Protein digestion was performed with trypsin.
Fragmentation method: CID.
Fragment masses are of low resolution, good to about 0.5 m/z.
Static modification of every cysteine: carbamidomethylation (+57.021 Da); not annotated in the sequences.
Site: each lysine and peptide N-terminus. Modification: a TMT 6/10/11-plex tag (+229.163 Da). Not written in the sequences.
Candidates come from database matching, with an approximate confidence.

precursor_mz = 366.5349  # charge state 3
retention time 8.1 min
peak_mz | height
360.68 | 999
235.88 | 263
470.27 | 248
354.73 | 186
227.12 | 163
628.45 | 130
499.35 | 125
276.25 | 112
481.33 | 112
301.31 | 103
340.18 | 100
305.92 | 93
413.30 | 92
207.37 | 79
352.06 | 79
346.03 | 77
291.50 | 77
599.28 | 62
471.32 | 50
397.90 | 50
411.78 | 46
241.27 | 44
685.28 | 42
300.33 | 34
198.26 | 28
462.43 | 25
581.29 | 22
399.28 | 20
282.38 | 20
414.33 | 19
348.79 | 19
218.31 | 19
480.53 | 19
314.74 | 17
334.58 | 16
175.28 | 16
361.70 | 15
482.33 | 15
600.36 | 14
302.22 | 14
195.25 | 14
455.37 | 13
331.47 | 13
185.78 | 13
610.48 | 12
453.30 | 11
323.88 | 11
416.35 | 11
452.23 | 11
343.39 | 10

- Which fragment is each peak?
  276.25 (y2 +TR), 413.30 (y3 +H), 207.37 (y3²⁺), 470.27 (y4 +G), 235.88 (y4²⁺), 599.28 (y5 +E), 300.33 (y5²⁺), 399.28 (y7²⁺ +PT), 301.31 (b1 +A), 499.35 (b3 +PT), 628.45 (b4 +E), 685.28 (b5 +G), 411.78 (b6²⁺ +H), 462.43 (b7²⁺ +T), 581.29 (y5-H2O), 481.33 (b3-H2O), 305.92 (b4-H2O²⁺), 227.12 (y4-NH3²⁺ or y4-H2O²⁺), 360.68 (p-H2O³⁺), 414.33 (y3 M+1), 482.33 (b3-H2O M+1), 600.36 (y5 M+1)

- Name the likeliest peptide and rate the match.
  1. APTEGHTR - 0.99

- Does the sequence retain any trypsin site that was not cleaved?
  There are none.

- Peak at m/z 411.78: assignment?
  Identity of m/z 411.78: b6²⁺ - the first 6 residues (APTEGH), charge 2+.